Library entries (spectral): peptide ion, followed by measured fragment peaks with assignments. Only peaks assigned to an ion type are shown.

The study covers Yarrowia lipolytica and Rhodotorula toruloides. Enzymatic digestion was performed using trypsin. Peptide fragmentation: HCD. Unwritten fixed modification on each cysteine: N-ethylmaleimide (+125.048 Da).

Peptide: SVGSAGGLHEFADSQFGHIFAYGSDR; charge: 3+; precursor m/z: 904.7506
(110.070 20) (imm. H); (159.111 41) (a(2)); (175.117 19) (y(1)); (187.106 13) (b(2)); (434.196 16) (y(4)); (533.255 14) (y(9)²⁺);
(561.768 11) (y(10)²⁺); (597.257 15) (y(5)); (611.315 6) (b(8)-H2O); (668.297 25) (y(6)); (742.845 32) (y(13)²⁺); (766.375 10) (b(9));
(800.365 9) (y(14)²⁺); (815.363 90) (y(7)); (823.706 20) (y(23)³⁺); (835.877 8) (y(15)²⁺); (842.714 100) (y(24)³⁺); (875.734 11) (y(25)³⁺);
(892.901 37) (b(18)²⁺); (895.422 9) (b(10)); (898.745 42) (precursor-H2O³⁺); (909.412 25) (y(16)²⁺); (928.449 44) (y(8)); (949.439 23) (b(19)²⁺);
(964.924 6) (y(17)-H2O²⁺); (973.933 27) (y(17)²⁺); (1022.966 10) (b(20)²⁺); (1042.461 84) (y(18)²⁺); (1058.488 13) (b(21)²⁺); (1065.506 12) (y(9));
(1099.001 12) (y(19)²⁺); (1122.522 27) (y(10)); (1127.508 16) (y(20)²⁺); (1140.016 7) (b(22)²⁺); (1156.021 43) (y(21)²⁺); (1191.543 24) (y(22)²⁺);
(1228.550 18) (b(13)); (1235.061 11) (y(23)²⁺); (1254.570 7) (y(24)-H2O²⁺); (1263.569 70) (y(24)²⁺); (1269.574 30) (b(25)²⁺); (1443.637 11) (b(15));
(1484.679 10) (y(13)); (1590.726 9) (b(16)); (1599.702 7) (y(14)); (1647.737 21) (b(17))
How sure: confident, 99%

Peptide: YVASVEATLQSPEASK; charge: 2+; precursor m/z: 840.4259
(136.075 22) (imm. Y); (235.143 76) (a(2)); (263.138 55) (b(2)); (403.195 27) (b(4)-H2O); (531.277 44) (y(5)); (618.306 32) (y(6));
(746.364 32) (y(7)); (859.451 24) (y(8)); (960.505 38) (y(9)); (1031.530 36) (y(10)); (1160.575 100) (y(11)); (1346.687 41) (y(13));
(1417.716 54) (y(14))
How sure: confident, 99%